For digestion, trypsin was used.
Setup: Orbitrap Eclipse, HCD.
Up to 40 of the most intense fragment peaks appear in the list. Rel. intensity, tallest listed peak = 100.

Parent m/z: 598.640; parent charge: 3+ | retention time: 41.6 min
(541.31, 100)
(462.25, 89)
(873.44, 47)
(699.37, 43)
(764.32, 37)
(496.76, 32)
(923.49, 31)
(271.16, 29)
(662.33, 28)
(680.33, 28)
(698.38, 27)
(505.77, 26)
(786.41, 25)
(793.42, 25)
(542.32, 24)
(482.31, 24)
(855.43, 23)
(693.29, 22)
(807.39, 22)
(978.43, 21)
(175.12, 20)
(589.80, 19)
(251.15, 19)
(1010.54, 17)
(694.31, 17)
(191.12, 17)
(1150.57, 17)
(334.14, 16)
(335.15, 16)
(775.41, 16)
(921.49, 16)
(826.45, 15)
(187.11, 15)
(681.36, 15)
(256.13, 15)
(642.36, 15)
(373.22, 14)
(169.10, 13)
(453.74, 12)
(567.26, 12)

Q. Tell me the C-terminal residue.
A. Arginine [R].

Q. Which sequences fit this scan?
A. LHGPSTSLQSSGTPAPTR
Posterior probability: 99%
Other contenders: -

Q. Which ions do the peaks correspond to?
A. 175.12 is y_1+ | 373.22 is y_3+ | 541.31 is y_5+ | 271.16 is y_5++ | 642.36 is y_6+ | 699.37 is y_7+ | 786.41 is y_8+ | 873.44 is y_9+ | 251.15 is b_2+ | 680.33 is b_7+ | 793.42 is b_8+ | 921.49 is b_9+ | 681.36 is y_7-H2O+ | 855.43 is y_9-H2O+ | 662.33 is b_7-H2O+ | 775.41 is b_8-H2O+ | 169.10 is int PA | 256.13 is int GTP